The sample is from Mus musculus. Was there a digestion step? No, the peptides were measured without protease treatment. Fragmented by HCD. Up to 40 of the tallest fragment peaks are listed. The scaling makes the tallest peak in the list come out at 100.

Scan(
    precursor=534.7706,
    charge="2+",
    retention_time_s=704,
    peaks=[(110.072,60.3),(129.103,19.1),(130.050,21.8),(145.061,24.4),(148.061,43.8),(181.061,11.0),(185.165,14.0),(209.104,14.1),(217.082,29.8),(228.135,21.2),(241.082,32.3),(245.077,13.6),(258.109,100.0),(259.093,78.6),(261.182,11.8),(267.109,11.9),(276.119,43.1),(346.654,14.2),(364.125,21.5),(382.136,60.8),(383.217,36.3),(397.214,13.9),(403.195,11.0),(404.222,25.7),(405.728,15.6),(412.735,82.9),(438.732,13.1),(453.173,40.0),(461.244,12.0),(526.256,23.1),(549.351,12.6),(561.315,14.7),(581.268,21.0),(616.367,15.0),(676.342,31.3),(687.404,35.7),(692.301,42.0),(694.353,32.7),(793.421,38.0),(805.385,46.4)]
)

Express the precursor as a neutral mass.
That works out to 1067.527 Da: (m/z − 1.00728) × 2.

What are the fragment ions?
148.061 y1
276.119 y2
616.367 y5
687.404 y6
412.735 y7++
245.077 b2
382.136 b3
453.173 b4
581.268 b5
694.353 b6
793.421 b7
397.214 b7++
461.244 b8++
130.050 y1-H2O
258.109 y2-H2O
259.093 y2-NH3
404.222 y7-NH3++
364.125 b3-H2O
676.342 b6-H2O
217.082 a2
526.256 p-NH3++
209.104 int(HA)
228.135 int(VQ)
267.109 int(EH)
110.072 imm H

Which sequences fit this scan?
DEHAKLVQE [confident, 99%]

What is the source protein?
Albumin (Alb, P07724), residues 61 to 69.